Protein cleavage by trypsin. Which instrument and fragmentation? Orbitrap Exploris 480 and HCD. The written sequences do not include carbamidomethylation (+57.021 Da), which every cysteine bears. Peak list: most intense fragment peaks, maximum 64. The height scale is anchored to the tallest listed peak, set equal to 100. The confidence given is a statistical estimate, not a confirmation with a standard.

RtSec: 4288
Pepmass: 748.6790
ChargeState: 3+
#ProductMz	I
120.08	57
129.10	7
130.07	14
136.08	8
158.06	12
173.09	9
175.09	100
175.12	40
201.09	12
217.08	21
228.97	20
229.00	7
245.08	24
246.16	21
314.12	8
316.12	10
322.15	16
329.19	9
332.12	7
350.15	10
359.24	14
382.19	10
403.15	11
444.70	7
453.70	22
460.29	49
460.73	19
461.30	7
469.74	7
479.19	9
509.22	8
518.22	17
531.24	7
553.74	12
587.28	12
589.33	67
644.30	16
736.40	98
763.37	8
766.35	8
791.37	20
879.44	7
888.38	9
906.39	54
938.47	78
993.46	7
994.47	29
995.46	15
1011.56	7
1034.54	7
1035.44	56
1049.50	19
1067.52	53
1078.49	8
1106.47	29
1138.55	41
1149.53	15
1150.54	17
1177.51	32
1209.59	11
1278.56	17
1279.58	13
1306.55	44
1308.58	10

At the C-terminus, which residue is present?
Residue: arginine (R).

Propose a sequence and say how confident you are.
TAREEGFDEAAEW[Oxidation]FETLAR
Est. probability: 0.90
Runners-up: n/a

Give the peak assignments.
736.40 y6
938.47 y7
589.33 y5
120.08 Imm-F
1035.44 b9
906.39 b8
1067.52 y8
460.29 y4
1306.55 b12
1138.55 y9
175.12 y1
1177.51 b11
1106.47 b10
245.08 int DE
453.70 b8++
246.16 y2
217.08 int DE-CO
791.37 b7
1049.50 y8-H2O
460.73 y7-H2O++
1278.56 a12
518.22 b9++
644.30 b6
322.15 int W[Oxidation]F-CO
359.24 y3
587.28 b5
201.09 int EA
553.74 b10++
1209.59 y10
350.15 int W[Oxidation]F
316.12 int EEG
173.09 b2
329.19 b3
479.19 int EW[Oxidation]F
888.38 b8-H2O
314.12 int EW[Oxidation]-H2O
1078.49 a10
763.37 a7
509.22 b9-H2O++
469.74 y7++
332.12 int EW[Oxidation]
444.70 b8-H2O++

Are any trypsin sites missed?
1 found, after R3.